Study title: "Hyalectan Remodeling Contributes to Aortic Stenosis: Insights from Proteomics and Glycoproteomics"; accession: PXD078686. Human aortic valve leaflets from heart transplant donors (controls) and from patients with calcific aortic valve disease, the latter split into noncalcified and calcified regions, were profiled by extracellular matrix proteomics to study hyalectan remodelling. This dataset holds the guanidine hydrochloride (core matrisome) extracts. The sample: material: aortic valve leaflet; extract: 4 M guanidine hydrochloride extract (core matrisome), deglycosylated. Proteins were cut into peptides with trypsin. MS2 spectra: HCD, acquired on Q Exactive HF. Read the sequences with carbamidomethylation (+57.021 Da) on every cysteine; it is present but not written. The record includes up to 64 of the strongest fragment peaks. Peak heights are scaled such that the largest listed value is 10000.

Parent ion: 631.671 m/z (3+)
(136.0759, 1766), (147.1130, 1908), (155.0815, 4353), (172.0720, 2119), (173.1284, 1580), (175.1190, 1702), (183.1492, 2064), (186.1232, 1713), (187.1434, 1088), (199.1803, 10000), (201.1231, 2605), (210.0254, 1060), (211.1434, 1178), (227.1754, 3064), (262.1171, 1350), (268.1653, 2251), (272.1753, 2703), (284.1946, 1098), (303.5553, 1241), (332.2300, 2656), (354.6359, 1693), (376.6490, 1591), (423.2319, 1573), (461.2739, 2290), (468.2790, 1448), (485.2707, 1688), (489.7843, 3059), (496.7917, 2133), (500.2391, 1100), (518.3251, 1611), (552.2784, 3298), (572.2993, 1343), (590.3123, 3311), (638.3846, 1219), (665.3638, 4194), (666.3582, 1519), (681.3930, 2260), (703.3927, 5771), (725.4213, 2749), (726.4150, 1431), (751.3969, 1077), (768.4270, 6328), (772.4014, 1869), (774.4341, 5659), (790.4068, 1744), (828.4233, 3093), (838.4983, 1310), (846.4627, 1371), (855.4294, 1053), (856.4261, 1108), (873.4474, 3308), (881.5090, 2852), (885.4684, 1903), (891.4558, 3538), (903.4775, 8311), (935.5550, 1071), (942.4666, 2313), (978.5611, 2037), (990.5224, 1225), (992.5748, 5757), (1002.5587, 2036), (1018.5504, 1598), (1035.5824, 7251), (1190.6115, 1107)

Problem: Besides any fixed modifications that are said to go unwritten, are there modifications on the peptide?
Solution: No, none.

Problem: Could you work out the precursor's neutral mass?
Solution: The value is 1891.991 Da, the product of (m/z − 1.00728) and 3.

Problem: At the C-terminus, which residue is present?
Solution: Lysine, i.e. K.

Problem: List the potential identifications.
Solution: KLQDFASTVEALEEGKK (99%)

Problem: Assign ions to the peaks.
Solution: y8 (903.4775) | y6 (703.3927) | y7 (774.4341) | b8 (891.4558) | y5 (590.3123) | b8-H2O (873.4474) | y3 (332.2300) | y4 (461.2739) | y9 (1002.5587) | y1 (147.1130) | y8-H2O (885.4684) | b7-H2O (772.4014) | b7 (790.4068) | b4 (485.2707) | y5-H2O (572.2993) | b9 (990.5224) | b11 (1190.6115)
Probably mixed in: GNFNYIEFTR, 2+, precursor 630.80. Ions: b2 (172.0720) | y1 (175.1190) | y3 (423.2319) | y4 (552.2784) | y5 (665.3638) | y6 (828.4233) | y7 (942.4666)